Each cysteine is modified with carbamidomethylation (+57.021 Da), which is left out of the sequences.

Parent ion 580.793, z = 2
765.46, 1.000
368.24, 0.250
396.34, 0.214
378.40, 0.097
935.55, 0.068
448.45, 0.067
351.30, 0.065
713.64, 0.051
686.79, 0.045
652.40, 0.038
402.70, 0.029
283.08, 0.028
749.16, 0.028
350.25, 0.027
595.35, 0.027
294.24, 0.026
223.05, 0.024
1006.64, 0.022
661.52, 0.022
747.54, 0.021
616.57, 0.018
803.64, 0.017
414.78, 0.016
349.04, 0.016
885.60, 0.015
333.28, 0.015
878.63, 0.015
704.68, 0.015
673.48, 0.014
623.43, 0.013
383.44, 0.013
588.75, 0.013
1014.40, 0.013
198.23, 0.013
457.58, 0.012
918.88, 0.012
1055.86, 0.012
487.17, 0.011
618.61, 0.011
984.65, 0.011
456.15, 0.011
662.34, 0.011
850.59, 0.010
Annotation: 448.45 = y4, 595.35 = y5 +F, 652.40 = y6 +G, 765.46 = y7 +P(ox), 935.55 = y9 +GI, 1006.64 = y10 +A, 283.08 = b4, 396.34 = b5 +I, 713.64 = b8 +P(ox)GF, 378.40 = b5-H2O, 368.24 = a5
Best candidate: GPAGIP(ox)GFP(ox)GMK
Match confidence: tentative
Close rivals: GPAGIP(ox)GFPGM(ox)K - doubtful
Protein match: Collagen alpha-1(III) chain (COL3A1, P02461)
Position in protein: 252-263
Protein's organism: Homo sapiens

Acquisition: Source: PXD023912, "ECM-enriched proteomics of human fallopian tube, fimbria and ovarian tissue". Organism(s): Homo sapiens. Experimental condition: material: fallopian tube (proximal); clinical group: healthy; extract: ECM-enriched fraction. Protein digestion was performed with trypsin. The instrument in this experiment was Q Exactive. Fragment masses are of low resolution, good to about 0.5 m/z.